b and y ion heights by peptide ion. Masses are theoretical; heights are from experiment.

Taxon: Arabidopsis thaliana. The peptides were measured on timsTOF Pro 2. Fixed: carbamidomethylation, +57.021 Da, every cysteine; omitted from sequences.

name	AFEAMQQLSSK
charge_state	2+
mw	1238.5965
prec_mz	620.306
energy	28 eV
mz:321.177 ab:0.70 [y3]
mz:348.155 ab:0.50 [b3]
mz:419.193 ab:1.00 [b4]
mz:434.261 ab:0.16 [y4]
mz:550.233 ab:0.52 [b5]
mz:562.320 ab:0.39 [y5]
mz:690.378 ab:0.70 [y6]
mz:806.350 ab:0.78 [b7]
mz:821.419 ab:0.78 [y7]
mz:892.456 ab:0.65 [y8]
mz:919.434 ab:0.58 [b8]
mz:1021.498 ab:0.73 [y9]
//

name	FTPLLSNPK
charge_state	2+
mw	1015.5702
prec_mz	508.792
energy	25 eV
mz:358.208 ab:1.00 [y3]
mz:558.325 ab:0.17 [y5]
mz:671.409 ab:0.59 [y6]
mz:768.461 ab:0.72 [y7]
mz:869.509 ab:0.36 [y8]
//

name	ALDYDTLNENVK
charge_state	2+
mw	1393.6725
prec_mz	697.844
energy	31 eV
mz:300.155 ab:0.74 [b3]
mz:463.219 ab:0.59 [b4]
mz:489.267 ab:0.46 [y4]
mz:578.246 ab:0.71 [b5]
mz:603.310 ab:0.81 [y5]
mz:679.293 ab:0.33 [b6]
mz:716.394 ab:0.44 [y6]
mz:817.441 ab:0.69 [y7]
mz:932.468 ab:1.00 [y8]
mz:1095.532 ab:0.37 [y9]
mz:1210.559 ab:0.34 [y10]
//

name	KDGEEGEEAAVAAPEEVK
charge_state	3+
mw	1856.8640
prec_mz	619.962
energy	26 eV
mz:244.129 ab:0.38 [b2]
mz:375.224 ab:0.43 [y3]
mz:504.266 ab:0.50 [y4]
mz:508.712 ab:0.87 [b10(2+)]
mz:558.246 ab:0.49 [b11(2+)]
mz:593.765 ab:0.57 [b12(2+)]
mz:601.319 ab:0.31 [y5]
mz:621.814 ab:0.48 [y12(2+)]
mz:629.283 ab:0.44 [b13(2+)]
mz:672.356 ab:1.00 [y6]
mz:743.393 ab:0.97 [y7]
mz:745.300 ab:0.23 [b7]
mz:842.462 ab:0.32 [y8]
mz:874.342 ab:0.59 [b8]
mz:913.499 ab:0.37 [y9]
mz:945.380 ab:0.32 [b9]
mz:1016.417 ab:0.28 [b10]
mz:1115.485 ab:0.28 [b11]
mz:1186.522 ab:0.25 [b12]
//

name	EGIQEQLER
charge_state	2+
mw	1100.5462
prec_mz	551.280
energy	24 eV
mz:300.155 ab:0.25 [b3]
mz:304.162 ab:0.45 [y2]
mz:417.246 ab:0.36 [y3]
mz:428.214 ab:0.58 [b4]
mz:545.304 ab:0.42 [y4]
mz:557.257 ab:0.35 [b5]
mz:674.347 ab:0.72 [y5]
mz:798.399 ab:0.04 [b7]
mz:802.405 ab:1.00 [y6]
mz:915.489 ab:0.31 [y7]
mz:927.442 ab:0.30 [b8]
mz:972.511 ab:0.16 [y8]
//

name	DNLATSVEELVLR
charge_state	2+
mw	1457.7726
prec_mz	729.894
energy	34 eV
mz:343.161 ab:0.56 [b3]
mz:414.198 ab:0.07 [b4]
mz:500.355 ab:0.76 [y4]
mz:602.278 ab:0.58 [b6]
mz:758.441 ab:0.49 [y6]
mz:830.389 ab:0.94 [b8]
mz:857.509 ab:0.65 [y7]
mz:944.541 ab:1.00 [y8]
mz:1045.589 ab:0.78 [y9]
mz:1116.626 ab:0.61 [y10]
mz:1229.710 ab:0.21 [y11]
//

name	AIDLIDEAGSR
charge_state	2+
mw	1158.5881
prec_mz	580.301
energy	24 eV
mz:300.155 ab:1.00 [b3]
mz:390.210 ab:0.78 [y4]
mz:413.239 ab:0.53 [b4]
mz:519.252 ab:0.34 [y5]
mz:526.324 ab:0.64 [b5]
mz:634.279 ab:0.49 [y6]
mz:747.363 ab:0.62 [y7]
mz:841.430 ab:0.54 [b8]
mz:860.447 ab:0.59 [y8]
mz:975.474 ab:0.45 [y9]
mz:985.484 ab:0.47 [b10]
//

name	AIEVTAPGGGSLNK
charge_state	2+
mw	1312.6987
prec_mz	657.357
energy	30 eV
mz:314.171 ab:0.30 [b3]
mz:413.239 ab:0.48 [b4]
mz:514.287 ab:0.40 [b5]
mz:518.293 ab:0.47 [y5]
mz:585.324 ab:0.24 [b6]
mz:632.336 ab:0.45 [y7]
mz:729.389 ab:1.00 [y8]
mz:800.426 ab:0.32 [y9]
mz:901.474 ab:0.15 [y10]
mz:1000.542 ab:0.25 [y11]
mz:1129.585 ab:0.40 [y12]
//

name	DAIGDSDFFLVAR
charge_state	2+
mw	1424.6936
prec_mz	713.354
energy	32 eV
mz:472.204 ab:0.87 [b5]
mz:752.445 ab:1.00 [y6]
mz:867.472 ab:0.64 [y7]
mz:954.504 ab:0.48 [y8]
mz:1069.531 ab:0.29 [y9]
mz:1126.553 ab:0.52 [y10]
//

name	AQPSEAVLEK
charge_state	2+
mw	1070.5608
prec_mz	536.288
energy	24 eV
mz:276.155 ab:0.31 [y2]
mz:488.308 ab:0.21 [y4]
mz:559.345 ab:0.30 [y5]
mz:688.388 ab:0.23 [y6]
mz:775.420 ab:0.26 [y7]
mz:872.472 ab:1.00 [y8]
//

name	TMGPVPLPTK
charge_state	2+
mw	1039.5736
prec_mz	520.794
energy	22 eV
mz:345.213 ab:0.25 [y3]
mz:555.350 ab:1.00 [y5]
mz:654.419 ab:0.25 [y6]
mz:696.375 ab:0.49 [b7]
mz:751.471 ab:0.51 [y7]
mz:808.493 ab:0.99 [y8]
mz:939.533 ab:0.40 [y9]
//

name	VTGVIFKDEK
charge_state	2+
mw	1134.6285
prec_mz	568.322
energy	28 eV
mz:258.145 ab:0.97 [b3]
mz:666.346 ab:1.00 [y5]
mz:779.430 ab:0.55 [y6]
mz:860.488 ab:0.86 [b8]
mz:878.498 ab:0.56 [y7]
mz:935.520 ab:0.52 [y8]
//

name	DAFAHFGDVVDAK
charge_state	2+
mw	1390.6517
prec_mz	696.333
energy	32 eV
mz:333.177 ab:0.94 [y3]
mz:542.236 ab:0.30 [b5]
mz:689.304 ab:0.52 [b6]
mz:703.362 ab:0.34 [y7]
mz:850.430 ab:1.00 [y8]
mz:960.421 ab:0.41 [b9]
mz:987.489 ab:0.87 [y9]
mz:1058.526 ab:0.57 [y10]
mz:1174.516 ab:0.72 [b11]
//